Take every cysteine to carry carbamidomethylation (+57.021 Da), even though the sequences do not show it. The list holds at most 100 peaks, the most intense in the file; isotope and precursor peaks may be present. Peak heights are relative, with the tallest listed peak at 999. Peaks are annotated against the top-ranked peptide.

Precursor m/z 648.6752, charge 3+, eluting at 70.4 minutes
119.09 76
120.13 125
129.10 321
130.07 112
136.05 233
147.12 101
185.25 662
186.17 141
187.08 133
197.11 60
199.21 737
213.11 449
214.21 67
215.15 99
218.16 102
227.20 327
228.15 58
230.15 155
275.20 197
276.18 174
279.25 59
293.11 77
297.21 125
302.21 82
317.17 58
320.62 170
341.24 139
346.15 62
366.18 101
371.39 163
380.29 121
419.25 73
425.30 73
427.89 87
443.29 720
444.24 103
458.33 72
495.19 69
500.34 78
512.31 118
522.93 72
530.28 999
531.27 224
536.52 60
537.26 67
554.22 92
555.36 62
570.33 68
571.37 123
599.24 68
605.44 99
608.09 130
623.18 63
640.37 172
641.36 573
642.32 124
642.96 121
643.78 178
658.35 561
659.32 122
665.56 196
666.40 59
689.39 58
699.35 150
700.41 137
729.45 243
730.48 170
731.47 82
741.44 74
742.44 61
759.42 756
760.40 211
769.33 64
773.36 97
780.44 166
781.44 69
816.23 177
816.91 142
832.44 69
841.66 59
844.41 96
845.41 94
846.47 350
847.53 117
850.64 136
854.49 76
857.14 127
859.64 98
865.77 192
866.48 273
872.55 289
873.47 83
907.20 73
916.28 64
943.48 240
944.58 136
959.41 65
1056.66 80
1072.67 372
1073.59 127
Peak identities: F immonium (120.13), y1-H2O+ (129.10), Y immonium (136.05), y1+ (147.12), a2+ (199.21), y2+ (218.16), b2+ (227.20), y3+ (275.20), y4+ (346.15), y8++ (380.29), y5-H2O+ (425.30), y5+ (443.29), y5+ 13C (444.24), y6-H2O+ (512.31), y6+ (530.28), y6+ 13C (531.27), y12++ or y7-H2O+ (640.37), y7-NH3+ (641.36), y7-NH3+ 13C (642.32), precursor-H2O+++ (642.96), b10++ (643.78), y7+ (658.35), y7+ 13C (659.32), b5+ (665.56), b5+ 13C (666.40), y8-H2O+ (741.44), y8+ (759.42), y8+ 13C (760.40), b6+ (780.44), b6+ 13C (781.44), y9-H2O+ (854.49), y15++ (859.64), y9+ (872.55), y9+ 13C (873.47), y16++ (916.28), b7+ (943.48), b7+ 13C (944.58), b8+ (1072.67), b8+ 13C (1073.59)
Best match: LLFKYDYELTQSPAGAK [99%]
Mods: none
Calculated monoisotopic mass: 1943.0040 Da
Mass error: -0.1 ppm
Explained intensity: 56%
Backbone bonds with an ion: 14 of 16
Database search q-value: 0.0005
Neutral mass: 1943.004 Da
Residues whose order the peaks leave open: F3-Y5

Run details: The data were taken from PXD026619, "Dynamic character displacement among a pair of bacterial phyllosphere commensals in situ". The study covers Rhizobium sp. Leaf68 and Sphingomonas sp. Leaf257. Enzyme: trypsin. The instrument was Orbitrap Fusion, and the fragmentation method was HCD. Expect fragment mass errors of up to 0.5 m/z.